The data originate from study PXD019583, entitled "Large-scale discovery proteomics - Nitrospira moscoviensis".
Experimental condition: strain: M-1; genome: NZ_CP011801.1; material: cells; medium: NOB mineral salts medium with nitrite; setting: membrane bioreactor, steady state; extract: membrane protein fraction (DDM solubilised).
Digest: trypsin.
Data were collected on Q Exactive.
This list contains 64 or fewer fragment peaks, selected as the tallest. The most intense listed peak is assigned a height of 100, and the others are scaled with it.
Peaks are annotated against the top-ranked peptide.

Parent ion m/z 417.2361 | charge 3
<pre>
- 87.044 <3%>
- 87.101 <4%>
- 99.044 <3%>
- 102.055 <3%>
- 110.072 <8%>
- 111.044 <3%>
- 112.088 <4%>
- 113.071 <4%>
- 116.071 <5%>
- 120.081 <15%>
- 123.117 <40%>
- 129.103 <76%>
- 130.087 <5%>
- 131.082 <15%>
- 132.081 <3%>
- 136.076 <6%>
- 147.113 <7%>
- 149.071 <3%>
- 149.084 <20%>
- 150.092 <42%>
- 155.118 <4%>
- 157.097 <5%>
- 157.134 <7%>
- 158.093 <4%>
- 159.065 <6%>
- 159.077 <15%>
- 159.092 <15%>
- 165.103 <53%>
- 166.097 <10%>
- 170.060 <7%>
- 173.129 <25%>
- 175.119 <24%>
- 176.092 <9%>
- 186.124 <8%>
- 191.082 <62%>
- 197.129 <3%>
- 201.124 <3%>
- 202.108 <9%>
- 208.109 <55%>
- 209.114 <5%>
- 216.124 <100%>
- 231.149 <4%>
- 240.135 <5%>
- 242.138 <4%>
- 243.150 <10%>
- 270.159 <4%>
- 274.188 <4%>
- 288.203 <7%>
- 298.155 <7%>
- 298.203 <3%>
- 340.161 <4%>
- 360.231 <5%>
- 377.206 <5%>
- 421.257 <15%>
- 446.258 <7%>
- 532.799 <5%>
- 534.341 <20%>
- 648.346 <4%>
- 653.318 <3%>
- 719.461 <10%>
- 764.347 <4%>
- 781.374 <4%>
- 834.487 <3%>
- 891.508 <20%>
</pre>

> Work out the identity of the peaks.
| m/z | ion |
|---|---|
| 175.119 | y1 |
| 891.508 | y8 |
| 534.341 | y4 |
| 120.081 | immonium F |
| 159.077 | b2 |
| 131.082 | a2 |
| 421.257 | y3 |
| 719.461 | y6 |
| 446.258 | y8(2+) |
| 360.231 | y6(2+) |
| 158.093 | y1-NH3 |
| 274.188 | y2 |
| 112.088 | immonium R-NH3 |
| 834.487 | y7 |

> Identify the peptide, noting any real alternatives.
TGSIGDGKIFVR
Assignment confidence: 0.99

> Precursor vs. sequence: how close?
The m/z should be 417.2348 in theory, so the error is +3.1 ppm.

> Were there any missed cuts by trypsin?
Cleavage was missed after K8, for a total of 1.